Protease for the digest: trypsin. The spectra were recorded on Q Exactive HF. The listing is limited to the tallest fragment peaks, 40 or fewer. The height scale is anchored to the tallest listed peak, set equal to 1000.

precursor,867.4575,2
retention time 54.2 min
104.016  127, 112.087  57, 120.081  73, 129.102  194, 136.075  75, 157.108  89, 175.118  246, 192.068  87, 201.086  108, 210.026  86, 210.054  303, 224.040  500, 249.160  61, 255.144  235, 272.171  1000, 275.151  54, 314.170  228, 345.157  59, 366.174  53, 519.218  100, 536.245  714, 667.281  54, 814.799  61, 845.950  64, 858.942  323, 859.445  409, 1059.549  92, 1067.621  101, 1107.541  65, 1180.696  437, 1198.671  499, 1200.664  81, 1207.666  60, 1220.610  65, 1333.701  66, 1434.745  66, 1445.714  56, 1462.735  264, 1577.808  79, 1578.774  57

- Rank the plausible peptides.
  RYTDMPMLVLLEPR (confidence 99%)

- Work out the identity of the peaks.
  R-NH3 immonium (112.087), Y immonium (136.075), y1-H2O (157.108), y1 (175.118), y2-NH3 (255.144), y2 (272.171), b4-NH3 (519.218), b4 (536.245), b5 (667.281), prec-NH3^2 (858.942), prec-NH3^2 13C (859.445), y9 (1067.621), b9 (1107.541), y10 (1198.671), b10 (1220.610), b11 (1333.701), a12 (1434.745), b12-NH3 (1445.714), b12 (1462.735), y13 (1577.808)

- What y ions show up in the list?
  y1, y2, y9, y10 and y13.

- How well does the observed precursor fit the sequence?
  We calculate m/z 867.4575, so the error is 0.0 ppm.

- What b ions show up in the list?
  b4, b5, b9, b10, b11 and b12.

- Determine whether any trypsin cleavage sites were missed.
  1: after R1.